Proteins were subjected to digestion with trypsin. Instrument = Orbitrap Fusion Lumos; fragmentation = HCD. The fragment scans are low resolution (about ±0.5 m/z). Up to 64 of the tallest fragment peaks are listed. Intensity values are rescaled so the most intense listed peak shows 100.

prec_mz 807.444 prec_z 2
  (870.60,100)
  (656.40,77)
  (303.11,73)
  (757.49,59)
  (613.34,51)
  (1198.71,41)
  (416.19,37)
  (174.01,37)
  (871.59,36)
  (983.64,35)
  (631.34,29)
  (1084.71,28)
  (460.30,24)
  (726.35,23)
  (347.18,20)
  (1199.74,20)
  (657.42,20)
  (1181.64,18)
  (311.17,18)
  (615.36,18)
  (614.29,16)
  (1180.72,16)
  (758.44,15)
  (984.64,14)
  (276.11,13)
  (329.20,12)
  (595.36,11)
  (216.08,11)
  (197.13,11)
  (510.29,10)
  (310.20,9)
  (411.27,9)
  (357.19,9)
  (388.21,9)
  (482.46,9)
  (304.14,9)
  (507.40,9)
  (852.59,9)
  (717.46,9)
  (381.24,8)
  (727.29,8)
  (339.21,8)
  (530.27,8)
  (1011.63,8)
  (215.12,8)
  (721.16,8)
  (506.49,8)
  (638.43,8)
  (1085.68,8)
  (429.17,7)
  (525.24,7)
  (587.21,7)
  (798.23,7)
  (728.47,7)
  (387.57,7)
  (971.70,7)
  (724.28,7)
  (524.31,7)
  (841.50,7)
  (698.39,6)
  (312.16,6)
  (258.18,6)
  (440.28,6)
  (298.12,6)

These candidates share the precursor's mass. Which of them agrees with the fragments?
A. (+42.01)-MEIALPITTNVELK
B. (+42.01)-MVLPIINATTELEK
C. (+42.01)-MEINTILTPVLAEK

Best fit: C

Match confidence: 0.99
Labelled peaks: y8 870.60 | y6 656.40 | b2 303.11 | y7 757.49 | b5-H2O 613.34 | y11 1198.71 | b3 416.19 | b1 174.01 | y8 iso1 871.59 | y9 983.64 | b5 631.34 | y10 1084.71 | y4 460.30 | b6-H2O 726.35 | y3 347.18 | y11 iso1 1199.74 | y6 iso1 657.42 | y11-NH3 1181.64 | y11-H2O 1180.72 | y7 iso1 758.44 | y9 iso1 984.64 | y2 276.11 | y3-H2O 329.20 | a3 388.21 | y8-H2O 852.59 | b4 530.27 | y13++ 721.16 | y6-H2O 638.43 | y10 iso1 1085.68 | y2-H2O 258.18